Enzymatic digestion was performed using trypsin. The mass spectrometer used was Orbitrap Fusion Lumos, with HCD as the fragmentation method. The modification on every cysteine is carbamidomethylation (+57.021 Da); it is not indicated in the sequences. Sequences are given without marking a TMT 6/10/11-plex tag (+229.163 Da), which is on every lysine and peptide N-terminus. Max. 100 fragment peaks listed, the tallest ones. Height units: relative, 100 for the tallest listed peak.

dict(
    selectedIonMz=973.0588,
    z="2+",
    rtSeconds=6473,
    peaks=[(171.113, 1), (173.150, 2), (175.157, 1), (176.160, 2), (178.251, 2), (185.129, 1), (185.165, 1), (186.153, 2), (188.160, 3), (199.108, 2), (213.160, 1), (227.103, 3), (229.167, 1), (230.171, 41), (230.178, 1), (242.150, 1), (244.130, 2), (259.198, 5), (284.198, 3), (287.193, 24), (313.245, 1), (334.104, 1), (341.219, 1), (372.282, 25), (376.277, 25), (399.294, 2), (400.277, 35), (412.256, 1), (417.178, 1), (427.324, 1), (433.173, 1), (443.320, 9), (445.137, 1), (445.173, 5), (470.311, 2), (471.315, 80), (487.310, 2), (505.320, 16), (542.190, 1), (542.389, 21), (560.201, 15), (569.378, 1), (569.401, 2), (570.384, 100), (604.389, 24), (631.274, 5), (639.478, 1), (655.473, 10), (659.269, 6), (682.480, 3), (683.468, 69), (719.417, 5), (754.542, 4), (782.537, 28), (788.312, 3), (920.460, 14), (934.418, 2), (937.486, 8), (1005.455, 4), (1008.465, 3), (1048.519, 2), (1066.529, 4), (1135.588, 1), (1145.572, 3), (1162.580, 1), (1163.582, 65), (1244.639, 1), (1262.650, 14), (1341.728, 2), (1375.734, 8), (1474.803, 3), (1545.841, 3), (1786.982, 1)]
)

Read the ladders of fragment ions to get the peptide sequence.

Precursor m/z 973.0588, charge 2+, neutral mass 1944.103 Da.

y-ion ladder, read starting at the C-terminus, from H2O plus a proton (19.018):
y1 376.277: +357.259 = K(+229.16)
y2 505.320: +129.043 = E
y3 604.389: +99.069 = V
y4 719.417: +115.028 = D
y 937.486: +218.069 = a gap, perhaps A + M(+15.99), or M + S
y 1066.529: +129.043 = E
y 1163.582: +97.053 = P
y 1262.650: +99.068 = V
y 1375.734: +113.084 = L/I
y 1474.803: +99.069 = V
y 1545.841: +71.038 = A
Delta (MH+ - last y): 399.27 = a gap, perhaps A + V, or G + L/I, after taking off the terminal +229.16

From a start of one proton (1.007), the b ions read from the N-terminal end:
b1 287.193: +286.186 = G with the terminal +229.16
b2 400.277: +113.084 = L/I
b3 471.315: +71.038 = A
b4 570.384: +99.069 = V
b5 683.468: +113.084 = L/I
b6 782.537: +99.069 = V
b 1341.728: +559.191 = an unassigned stretch
Subtract the last b ion from the whole peptide (MH+, less water): 585.37 = an unassigned stretch

Sequence with mass gaps: GLAVLVPE[218.069 Da]DVEK. L stands for leucine or isoleucine, which have the same mass.

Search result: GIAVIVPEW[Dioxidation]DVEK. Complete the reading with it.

The gap of 218.069 is W[Dioxidation], calculated 218.069.
The whole peptide comes to 1944.097 Da, against 1944.103 measured.

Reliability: fairly high
What each peak is:
ion	m/z
internal AV	171.113
internal IA	185.129
internal VI-CO	185.165
internal PE-CO	199.108
internal VI	213.160
internal PE	227.103
whole tag	230.171
a1	259.198
internal IAV	284.198
b1	287.193
internal W[Dioxidation]D	334.104
a2	372.282
y1	376.277
b2	400.277
internal W[Dioxidation]DV	433.173
a3	443.320
internal PEW[Dioxidation]	445.173
b3	471.315
y2-H2O	487.310
y2	505.320
a4	542.389
internal PEW[Dioxidation]D	560.201
b4	570.384
y3	604.389
a5	655.473
internal PEW[Dioxidation]DV	659.269
b5	683.468
y4	719.417
a6	754.542
b6	782.537
internal PEW[Dioxidation]DVE	788.312
y5-NH3	920.460
y5	937.486
y6-H2O	1048.519
y6	1066.529
y7-H2O	1145.572
y7	1163.582
y8-H2O	1244.639
y8	1262.650
b10	1341.728
y9	1375.734
y10	1474.803
y11	1545.841